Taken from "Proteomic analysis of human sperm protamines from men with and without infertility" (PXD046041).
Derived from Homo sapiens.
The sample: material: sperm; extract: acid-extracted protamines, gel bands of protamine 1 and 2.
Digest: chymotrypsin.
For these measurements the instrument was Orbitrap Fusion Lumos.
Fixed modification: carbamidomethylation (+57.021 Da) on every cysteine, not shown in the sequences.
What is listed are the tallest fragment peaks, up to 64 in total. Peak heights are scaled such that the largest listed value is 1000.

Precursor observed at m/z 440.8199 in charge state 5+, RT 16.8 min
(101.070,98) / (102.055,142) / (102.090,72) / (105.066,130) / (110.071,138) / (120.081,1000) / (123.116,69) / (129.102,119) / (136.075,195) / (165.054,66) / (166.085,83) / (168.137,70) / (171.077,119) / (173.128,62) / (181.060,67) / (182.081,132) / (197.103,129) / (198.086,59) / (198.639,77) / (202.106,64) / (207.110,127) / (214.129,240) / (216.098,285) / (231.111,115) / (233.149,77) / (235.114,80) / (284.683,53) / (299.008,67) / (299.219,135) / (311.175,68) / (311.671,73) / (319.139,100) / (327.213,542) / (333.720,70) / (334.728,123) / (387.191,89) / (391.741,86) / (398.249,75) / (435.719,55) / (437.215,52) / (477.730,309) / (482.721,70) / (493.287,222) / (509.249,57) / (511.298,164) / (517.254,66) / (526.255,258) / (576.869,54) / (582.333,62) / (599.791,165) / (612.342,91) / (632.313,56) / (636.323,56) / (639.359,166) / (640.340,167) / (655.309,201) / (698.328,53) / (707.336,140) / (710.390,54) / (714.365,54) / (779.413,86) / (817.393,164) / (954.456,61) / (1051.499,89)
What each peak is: 101.070 Q immonium; 102.055 E immonium; 110.071 H immonium; 120.081 F immonium; 136.075 Y immonium; 182.081 y1; 197.103 b2-NH3; 198.086 int(SQ-H2O); 214.129 b2; 216.098 int(SQ); 299.219 a3; 311.671 b6-H2O++; 319.139 y2; 327.213 b3; 437.215 parent-H2O^5; 477.730 y8++; 493.287 b5-H2O; 511.298 b5; 526.255 y9++; 599.791 y10++; 612.342 a6; 632.313 y5; 640.340 b6; 655.309 y11-NH3++; 698.328 y12-H2O++; 707.336 y12++; 817.393 y7; 954.456 y8; 1051.499 y9
Best candidate: GRLPSEFSQFPHGQKGQHY 0.99
Modified residues: none
Chemical formula: C99H142N30O28
Monoisotopic mass: 2199.0610 Da
Precursor error: +1.0 ppm
Explained intensity: 66%
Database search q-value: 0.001
Precursor neutral mass: 2199.063 Da
Peptide ends: one end was not made by the enzyme
Residues whose order the peaks leave open: G1-R2, P4-S5, S8-Q9, G13-Q14, K15-Q17